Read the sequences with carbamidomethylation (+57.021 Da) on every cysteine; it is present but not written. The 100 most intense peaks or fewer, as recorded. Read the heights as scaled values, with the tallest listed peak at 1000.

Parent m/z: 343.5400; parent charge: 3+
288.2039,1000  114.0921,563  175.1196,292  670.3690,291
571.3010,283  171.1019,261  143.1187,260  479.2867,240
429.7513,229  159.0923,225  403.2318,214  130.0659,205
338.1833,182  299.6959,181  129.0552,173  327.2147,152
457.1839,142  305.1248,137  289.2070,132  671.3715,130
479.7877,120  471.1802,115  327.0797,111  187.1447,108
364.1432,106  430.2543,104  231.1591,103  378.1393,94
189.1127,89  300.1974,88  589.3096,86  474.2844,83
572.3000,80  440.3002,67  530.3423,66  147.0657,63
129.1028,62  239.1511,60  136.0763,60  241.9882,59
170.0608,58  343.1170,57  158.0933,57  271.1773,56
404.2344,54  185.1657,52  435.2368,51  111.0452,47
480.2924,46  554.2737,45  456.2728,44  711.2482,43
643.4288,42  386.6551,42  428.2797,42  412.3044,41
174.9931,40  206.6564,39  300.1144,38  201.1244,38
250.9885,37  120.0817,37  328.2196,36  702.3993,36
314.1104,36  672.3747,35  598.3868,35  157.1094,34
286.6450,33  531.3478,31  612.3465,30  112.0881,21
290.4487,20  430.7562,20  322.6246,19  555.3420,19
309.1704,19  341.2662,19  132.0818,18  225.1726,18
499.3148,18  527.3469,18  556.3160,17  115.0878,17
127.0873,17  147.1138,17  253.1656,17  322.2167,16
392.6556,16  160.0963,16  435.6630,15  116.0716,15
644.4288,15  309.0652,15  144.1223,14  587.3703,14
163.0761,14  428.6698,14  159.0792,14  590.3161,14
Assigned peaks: y1 +R 175.1196; y2 +L 288.2039; y3 +D 403.2318; y4 +W 589.3096; y5 +L 702.3993; y6^2 +R 429.7513; y7^2 +V 479.2867; b3 +AVR 327.2147; b4 +L 440.3002; y1-18 157.1094; y1-17 158.0933; y2-17 271.1773; y4-18 571.3010; y4-17^2 286.6450; a2 143.1187; a4 412.3044; internal-RLW 456.2728; internal-VRLW 555.3420; immonium R-17 112.0881; immonium W 159.0923; a2 M+1 144.1223; immonium W M+1 160.0963; y2 M+1 289.2070; b3 M+1 328.2196; y3 M+1 404.2344; y6^2 M+1 430.2543; y6^2 M+2 430.7562; y7^2 M+1 479.7877; y7^2 M+2 480.2924; y4-18 M+1 572.3000; y4 M+1 590.3161
ID: AVRLWDLR
How sure: 0.99
Other candidates: -
PTMs: none; Intensity explained: 46%; Bond coverage: 7 of 7; From protein: THO complex subunit 6 (THOC6, Q86W42); Protein positions: 191-198; Species: Homo sapiens; Order not fixed by the main ion series: none

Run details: The sample was prepared from Homo sapiens. Fragmentation by HCD.